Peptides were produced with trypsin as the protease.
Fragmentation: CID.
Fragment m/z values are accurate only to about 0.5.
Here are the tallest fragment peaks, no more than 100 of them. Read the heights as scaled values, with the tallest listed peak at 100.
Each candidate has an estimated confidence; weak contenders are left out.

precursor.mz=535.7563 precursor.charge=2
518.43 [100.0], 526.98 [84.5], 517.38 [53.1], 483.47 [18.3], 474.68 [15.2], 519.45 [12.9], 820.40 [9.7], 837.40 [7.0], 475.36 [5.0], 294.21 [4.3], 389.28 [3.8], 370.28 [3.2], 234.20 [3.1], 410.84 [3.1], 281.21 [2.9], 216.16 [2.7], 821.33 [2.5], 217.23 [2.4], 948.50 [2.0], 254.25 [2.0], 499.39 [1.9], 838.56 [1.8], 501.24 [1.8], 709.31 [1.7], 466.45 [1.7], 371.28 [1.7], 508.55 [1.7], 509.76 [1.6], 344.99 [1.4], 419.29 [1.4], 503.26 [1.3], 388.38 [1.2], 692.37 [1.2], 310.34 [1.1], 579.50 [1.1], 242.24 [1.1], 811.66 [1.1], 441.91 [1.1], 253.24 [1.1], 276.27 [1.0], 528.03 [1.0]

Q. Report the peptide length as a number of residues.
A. Residue count: 9.

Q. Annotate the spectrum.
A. 216.16 y2-H2O | 234.20 y2 | 370.28 b3-H2O | 474.68 b8-H2O 2+ or b8-NH3 2+ | 475.36 y4 | 483.47 b8 2+ | 526.98 precursor-H2O 2+ | 820.40 b7-NH3 | 821.33 b7-NH3 isotope | 837.40 b7 | 838.56 b7 isotope | 948.50 b8-NH3

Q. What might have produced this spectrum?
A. QMQAHLQQS
Confidence in the match: near certain, 99%
Also possible: none in contention

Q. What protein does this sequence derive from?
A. Mitochondrial import inner membrane translocase subunit (A0A8W8KG19), residues 84 to 92.

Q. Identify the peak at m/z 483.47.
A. That peak, m/z 483.47, is b8 2+: the first 8 residues (QMQAHLQQ), charge 2+.

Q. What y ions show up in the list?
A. y2 and y4.

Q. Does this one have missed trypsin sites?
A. Count: 0.